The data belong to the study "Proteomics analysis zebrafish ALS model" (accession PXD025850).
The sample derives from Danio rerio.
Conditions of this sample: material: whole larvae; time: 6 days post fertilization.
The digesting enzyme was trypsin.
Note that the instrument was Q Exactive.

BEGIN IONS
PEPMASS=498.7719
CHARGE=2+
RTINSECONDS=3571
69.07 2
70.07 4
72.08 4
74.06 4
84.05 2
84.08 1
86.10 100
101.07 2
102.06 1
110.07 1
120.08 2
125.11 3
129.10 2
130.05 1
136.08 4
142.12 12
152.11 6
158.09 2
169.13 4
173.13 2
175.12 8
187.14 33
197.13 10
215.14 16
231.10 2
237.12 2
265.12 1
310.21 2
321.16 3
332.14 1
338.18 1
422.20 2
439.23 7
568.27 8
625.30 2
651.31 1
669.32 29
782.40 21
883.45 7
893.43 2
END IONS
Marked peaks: 74.06 is immonium T, 84.05 is immonium E-H2O, 86.10 is immonium L/I, 102.06 is immonium E, 136.08 is immonium Y, 158.09 is y1-NH3, 175.12 is y1, 187.14 is a2, 197.13 is b2-H2O, 215.14 is b2, 231.10 is internal-TE, 237.12 is internal-TY-CO, 265.12 is internal-TY, 310.21 is b3-H2O, 321.16 is y2-NH3, 332.14 is internal-TET, 338.18 is y2, 422.20 is y3-NH3, 439.23 is y3, 568.27 is y4, 651.31 is y5-H2O, 669.32 is y5, 782.40 is y6, 883.45 is y7
Best candidate: LTITETYR (0.99)
Modifications: none; Theoretical neutral mass: 995.5288 Da; Mass error: +0.5 ppm; Matched intensity: 84%; Measured neutral mass: 995.529 Da; Stretches of unproven order: none